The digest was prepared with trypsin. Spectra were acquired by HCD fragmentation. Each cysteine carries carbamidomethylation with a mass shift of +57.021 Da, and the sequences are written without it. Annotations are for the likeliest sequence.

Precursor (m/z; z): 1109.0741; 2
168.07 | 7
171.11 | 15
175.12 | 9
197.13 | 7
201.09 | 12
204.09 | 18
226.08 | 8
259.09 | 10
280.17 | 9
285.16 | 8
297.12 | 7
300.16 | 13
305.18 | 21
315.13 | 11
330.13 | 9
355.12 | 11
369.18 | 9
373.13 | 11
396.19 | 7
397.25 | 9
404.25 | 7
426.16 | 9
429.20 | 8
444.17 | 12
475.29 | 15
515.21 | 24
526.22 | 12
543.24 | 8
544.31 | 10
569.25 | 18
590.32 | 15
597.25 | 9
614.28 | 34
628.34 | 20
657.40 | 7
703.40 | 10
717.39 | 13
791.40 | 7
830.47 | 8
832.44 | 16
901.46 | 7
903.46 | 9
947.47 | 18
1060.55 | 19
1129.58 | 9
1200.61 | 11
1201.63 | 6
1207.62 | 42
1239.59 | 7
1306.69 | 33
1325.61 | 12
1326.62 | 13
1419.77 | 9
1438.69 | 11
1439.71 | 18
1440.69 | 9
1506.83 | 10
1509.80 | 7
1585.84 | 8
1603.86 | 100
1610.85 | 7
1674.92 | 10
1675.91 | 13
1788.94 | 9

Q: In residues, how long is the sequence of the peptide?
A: 21 amino acid residues.

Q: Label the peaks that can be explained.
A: y3 (305.18); y4 (404.25); y5 (475.29); y6 (590.32); y7 (703.40); y8 (832.44); y9 (947.47); y10 (1060.55); y11 (1207.62); y12 (1306.69); y13 (1419.77); y14 (1506.83); y15 (1603.86); y16 (1674.92); y17 (1788.94); b2 (171.11); b3 (300.16); b4 (429.20); b5 (543.24); b6 (614.28); y15-H2O (1585.84); b5-NH3 (526.22); b6-NH3 (597.25); internal AE (201.09); internal EE (259.09); internal ENA-H2O (297.12); internal ENA (315.13); internal AEE (330.13); internal EEN-H2O (355.12); internal EEN (373.13); internal PSIV (397.25); internal AEEN (444.17); internal PSIVF (544.31); internal PSIVFI (657.40); y16 isotope (1675.91)

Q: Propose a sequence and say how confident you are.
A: VAEENAPSIVFIDEIDAVGTK - 0.99

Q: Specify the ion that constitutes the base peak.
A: m/z 1603.86 is y15: the last 15 residues (PSIVFIDEIDAVGTK), charge 1+.

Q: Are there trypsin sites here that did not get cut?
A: The peptide contains none.